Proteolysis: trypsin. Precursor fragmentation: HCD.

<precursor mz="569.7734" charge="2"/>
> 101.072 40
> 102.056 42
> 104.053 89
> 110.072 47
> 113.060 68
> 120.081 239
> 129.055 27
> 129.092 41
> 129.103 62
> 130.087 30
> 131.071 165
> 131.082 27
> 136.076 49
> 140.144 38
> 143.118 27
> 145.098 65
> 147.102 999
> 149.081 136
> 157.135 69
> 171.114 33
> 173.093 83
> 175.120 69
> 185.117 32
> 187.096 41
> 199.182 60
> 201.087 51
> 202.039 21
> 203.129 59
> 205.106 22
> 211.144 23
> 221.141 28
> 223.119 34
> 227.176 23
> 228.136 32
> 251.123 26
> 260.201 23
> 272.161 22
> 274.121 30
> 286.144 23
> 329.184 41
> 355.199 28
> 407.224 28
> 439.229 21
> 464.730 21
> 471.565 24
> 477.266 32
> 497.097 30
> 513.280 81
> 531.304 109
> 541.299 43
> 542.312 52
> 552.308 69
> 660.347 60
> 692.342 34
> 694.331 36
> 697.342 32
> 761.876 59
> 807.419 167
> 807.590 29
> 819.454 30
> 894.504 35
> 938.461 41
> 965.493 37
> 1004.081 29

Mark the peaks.
  102.056 a1
  104.053 imm M
  120.081 imm F
  173.093 a2
  175.120 y1
  201.087 b2
  531.304 y4
  660.347 y5
  807.419 y6
  938.461 y7

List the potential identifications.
{"EAMFEGWIR": "secure, 99%"}

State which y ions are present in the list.
y1, y4, y5, y6 and y7.

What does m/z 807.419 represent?
m/z 807.419: y6, the last 6 residues (FEGWIR), charge 1+.

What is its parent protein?
Aromatic amino acid aminotransferase 2 (ARO9, P38840), residues 377 to 385.